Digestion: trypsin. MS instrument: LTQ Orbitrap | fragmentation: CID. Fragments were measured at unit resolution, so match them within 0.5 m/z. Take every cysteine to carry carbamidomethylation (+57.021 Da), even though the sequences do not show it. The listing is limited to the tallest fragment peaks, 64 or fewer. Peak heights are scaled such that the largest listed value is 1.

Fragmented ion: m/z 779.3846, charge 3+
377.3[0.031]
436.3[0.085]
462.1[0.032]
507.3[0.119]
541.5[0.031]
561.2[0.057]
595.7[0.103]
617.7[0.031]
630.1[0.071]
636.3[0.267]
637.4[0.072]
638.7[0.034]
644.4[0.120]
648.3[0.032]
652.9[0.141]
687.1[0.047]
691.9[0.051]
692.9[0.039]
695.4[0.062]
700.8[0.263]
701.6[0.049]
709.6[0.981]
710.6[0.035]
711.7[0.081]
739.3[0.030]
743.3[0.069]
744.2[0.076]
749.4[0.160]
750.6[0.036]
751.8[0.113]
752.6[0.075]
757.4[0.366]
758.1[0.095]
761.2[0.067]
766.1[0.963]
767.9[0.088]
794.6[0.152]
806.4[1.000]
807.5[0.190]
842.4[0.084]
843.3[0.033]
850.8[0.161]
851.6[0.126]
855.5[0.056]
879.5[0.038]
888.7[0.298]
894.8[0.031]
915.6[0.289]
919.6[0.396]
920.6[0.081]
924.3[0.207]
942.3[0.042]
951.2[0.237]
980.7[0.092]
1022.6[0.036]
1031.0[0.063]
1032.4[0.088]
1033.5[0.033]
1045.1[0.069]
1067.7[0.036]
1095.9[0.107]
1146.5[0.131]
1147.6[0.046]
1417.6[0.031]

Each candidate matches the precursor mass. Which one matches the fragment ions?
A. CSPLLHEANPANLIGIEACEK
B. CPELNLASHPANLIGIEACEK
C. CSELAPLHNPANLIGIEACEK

Candidate C: CSELAPLHNPANLIGIEACEK.

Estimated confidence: 99%
Peaks accounted for: {"b3": 377.3, "y3": 436.3, "y4": 507.3, "b5": 561.2, "b11 2+": 595.7, "y5": 636.3, "y5 isotope": 637.4, "b12 2+": 652.9, "b13 2+": 709.6, "y6": 749.4, "y6 isotope": 750.6, "b14-H2O 2+ or b14-NH3 2+": 757.4, "b14 2+": 766.1, "b15 2+": 794.6, "y7": 806.4, "y7 isotope": 807.5, "b16 2+": 850.8, "y16-H2O 2+": 879.5, "y16 2+": 888.7, "y8": 919.6, "y8 isotope": 920.6, "y17 2+": 924.3, "b18 2+": 951.2, "y18 2+": 980.7, "b9": 1022.6, "b19 2+": 1031.0, "y19 2+": 1045.1, "b20 2+": 1095.9, "y10": 1146.5, "y10 isotope": 1147.6, "b13": 1417.6}